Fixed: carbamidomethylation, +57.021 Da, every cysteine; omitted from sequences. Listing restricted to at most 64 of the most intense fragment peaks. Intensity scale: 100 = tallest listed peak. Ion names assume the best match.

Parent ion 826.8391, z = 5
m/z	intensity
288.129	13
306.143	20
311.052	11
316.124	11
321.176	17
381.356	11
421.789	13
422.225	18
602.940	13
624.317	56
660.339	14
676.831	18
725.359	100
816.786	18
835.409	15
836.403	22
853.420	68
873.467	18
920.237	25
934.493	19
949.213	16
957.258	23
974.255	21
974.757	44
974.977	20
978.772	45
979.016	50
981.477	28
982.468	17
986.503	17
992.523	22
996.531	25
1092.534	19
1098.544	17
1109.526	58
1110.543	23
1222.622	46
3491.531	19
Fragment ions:
- y3, 321.18
- y4, 422.23
- y6, 624.32
- y7, 725.36
- y8, 853.42
- y9, 981.48
- y10, 1109.53
- y11, 1222.62
- b3, 306.14
- y8-H2O, 835.41
- y8-NH3, 836.40
- y15-H2O++, 873.47
- b3-H2O, 288.13
Peptide: FASFIDKVQFLEQQNKVLETKWNLLQQQTTTTSSK selected as M+1
Posterior probability: 90%
Alternatives: none found
Modifications: none
Molecular formula: C186H294N48O58
Share of listed intensity explained: 47%
Bond coverage: 9 of 34
From protein: Keratin, type II cytoskeletal 4 (KRT4, P19013)
Protein's organism: Homo sapiens
Residues the ladder does not order: F1-S3, F4-L24, S33-K35

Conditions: The sample was prepared from Homo sapiens. Recorded for this sample: material: urine; method: MStern blot, Q Exactive, 75 min gradient, DDA. Digest: trypsin. How were the ions fragmented? By HCD.